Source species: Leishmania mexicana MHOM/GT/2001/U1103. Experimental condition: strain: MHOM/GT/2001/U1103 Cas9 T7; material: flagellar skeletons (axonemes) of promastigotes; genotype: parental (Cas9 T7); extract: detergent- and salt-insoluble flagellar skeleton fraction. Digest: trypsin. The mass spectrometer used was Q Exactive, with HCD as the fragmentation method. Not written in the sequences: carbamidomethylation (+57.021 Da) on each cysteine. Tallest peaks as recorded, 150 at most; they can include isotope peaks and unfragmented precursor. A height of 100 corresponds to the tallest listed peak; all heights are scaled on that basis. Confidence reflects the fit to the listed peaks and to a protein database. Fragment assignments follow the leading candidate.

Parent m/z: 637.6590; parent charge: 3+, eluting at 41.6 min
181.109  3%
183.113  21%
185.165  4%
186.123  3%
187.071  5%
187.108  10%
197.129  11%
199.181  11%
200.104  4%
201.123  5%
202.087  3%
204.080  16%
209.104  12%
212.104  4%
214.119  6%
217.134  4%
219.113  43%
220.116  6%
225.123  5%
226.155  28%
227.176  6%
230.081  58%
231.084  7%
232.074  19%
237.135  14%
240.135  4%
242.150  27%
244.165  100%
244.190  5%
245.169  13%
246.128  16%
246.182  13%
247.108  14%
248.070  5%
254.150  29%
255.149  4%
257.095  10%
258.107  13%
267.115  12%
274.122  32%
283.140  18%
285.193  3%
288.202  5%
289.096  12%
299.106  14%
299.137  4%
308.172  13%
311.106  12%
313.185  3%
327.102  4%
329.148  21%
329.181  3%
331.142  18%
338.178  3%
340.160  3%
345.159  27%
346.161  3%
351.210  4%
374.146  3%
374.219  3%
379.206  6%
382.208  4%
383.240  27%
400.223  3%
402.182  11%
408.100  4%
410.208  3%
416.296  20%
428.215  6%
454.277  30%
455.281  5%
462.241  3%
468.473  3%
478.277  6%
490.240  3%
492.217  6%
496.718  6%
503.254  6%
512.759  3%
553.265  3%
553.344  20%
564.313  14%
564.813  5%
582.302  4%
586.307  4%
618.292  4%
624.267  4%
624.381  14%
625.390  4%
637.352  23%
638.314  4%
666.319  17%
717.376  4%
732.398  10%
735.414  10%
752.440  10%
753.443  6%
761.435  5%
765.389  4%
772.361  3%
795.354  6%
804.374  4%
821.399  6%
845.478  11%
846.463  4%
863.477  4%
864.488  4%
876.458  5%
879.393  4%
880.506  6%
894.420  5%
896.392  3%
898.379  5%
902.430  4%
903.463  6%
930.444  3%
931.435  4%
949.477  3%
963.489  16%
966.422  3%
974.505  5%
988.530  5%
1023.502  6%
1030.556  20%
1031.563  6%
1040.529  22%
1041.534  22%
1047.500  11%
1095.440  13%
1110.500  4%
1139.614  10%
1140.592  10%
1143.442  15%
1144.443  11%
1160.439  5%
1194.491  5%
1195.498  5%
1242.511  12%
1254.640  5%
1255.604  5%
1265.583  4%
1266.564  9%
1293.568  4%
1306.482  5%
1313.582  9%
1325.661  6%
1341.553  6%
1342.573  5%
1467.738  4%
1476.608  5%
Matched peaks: 246.182: y2+, 383.240: y3+, 454.277: y4+, 553.344: y5+, 624.381: y6+, 752.440: y7+, 880.506: y8+, 1040.529: y9+, 1325.661: y12+, 1467.738: y14+, 274.122: b2+, 345.159: b3+, 586.307: b6+, 772.361: b8+, 735.414: y7-NH3+, 863.477: y8-NH3+, 1023.502: y9-NH3+, 246.128: a2+, 214.119: int(AAA), 242.150: int(AVA), 258.107: int(AAD), 308.172: int(VAH), 313.185: int(AVAA), 329.148: int(AAAD), 331.142: int(CAV), 379.206: int(AVAH), 402.182: int(CAVA), 346.161: b3+ iso1, 455.281: y4+ iso1, 753.443: y7+ iso1, 864.488: y8-NH3+ iso1, 1041.534: y9+ iso1
Best match: LCAVAAADVCQQAVAHVK
Match confidence: 99%
Modifications: only the fixed ones; Monoisotopic mass: 1909.9502 Da; Intensity explained: 28%; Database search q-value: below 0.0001; Organism: Leishmania mexicana; Neutral mass: 1909.955 Da; Residues the ladder does not order: L1-C2, A7-D8, V17-K18